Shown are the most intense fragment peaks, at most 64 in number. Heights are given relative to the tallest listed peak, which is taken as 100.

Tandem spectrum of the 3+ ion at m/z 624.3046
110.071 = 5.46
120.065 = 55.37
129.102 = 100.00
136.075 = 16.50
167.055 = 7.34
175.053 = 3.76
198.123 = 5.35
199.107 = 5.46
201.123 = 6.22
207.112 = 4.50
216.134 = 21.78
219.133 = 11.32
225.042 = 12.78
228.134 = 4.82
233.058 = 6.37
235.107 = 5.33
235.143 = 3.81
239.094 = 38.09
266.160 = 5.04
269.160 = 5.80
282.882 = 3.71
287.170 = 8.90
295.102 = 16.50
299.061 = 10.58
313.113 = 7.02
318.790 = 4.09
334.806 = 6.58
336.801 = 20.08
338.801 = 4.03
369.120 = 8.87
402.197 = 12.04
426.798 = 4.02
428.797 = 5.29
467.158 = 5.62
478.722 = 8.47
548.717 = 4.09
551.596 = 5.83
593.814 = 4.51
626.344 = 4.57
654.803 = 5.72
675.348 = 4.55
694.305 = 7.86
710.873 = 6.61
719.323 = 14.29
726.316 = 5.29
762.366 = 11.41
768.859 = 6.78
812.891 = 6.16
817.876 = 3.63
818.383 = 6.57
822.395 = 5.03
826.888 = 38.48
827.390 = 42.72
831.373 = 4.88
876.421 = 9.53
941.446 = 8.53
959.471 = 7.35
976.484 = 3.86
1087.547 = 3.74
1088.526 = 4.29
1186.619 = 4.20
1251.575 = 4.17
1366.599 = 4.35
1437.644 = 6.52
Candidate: SKADYEKHKVYACEVT
Confidence in the match: 0.99
Calculated monoisotopic mass: 1869.8931 Da | Matched intensity: 45% | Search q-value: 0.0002
Peak labels:
120.065: y1
219.133: y2
216.134: b2
287.170: b3
402.197: b4
694.305: b6
822.395: b7
1087.547: b9
1186.619: b10
593.814: b10(2+)
675.348: b11(2+)
762.366: b13(2+)
826.888: b14(2+)
876.421: b15(2+)
201.123: y2-H2O
198.123: b2-H2O
199.107: b2-NH3
269.160: b3-H2O
941.446: b8-H2O
817.876: b14-H2O(2+)
818.383: b14-NH3(2+)
467.158: internal YACE
110.071: imm H
136.075: imm Y
827.390: b14(2+) 13C

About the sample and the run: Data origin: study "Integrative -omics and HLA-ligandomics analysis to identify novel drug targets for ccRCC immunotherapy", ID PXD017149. Source organism: Homo sapiens. These peptides were analyzed without prior protease digestion. Fragmentation by HCD; spectra measured on LTQ Orbitrap.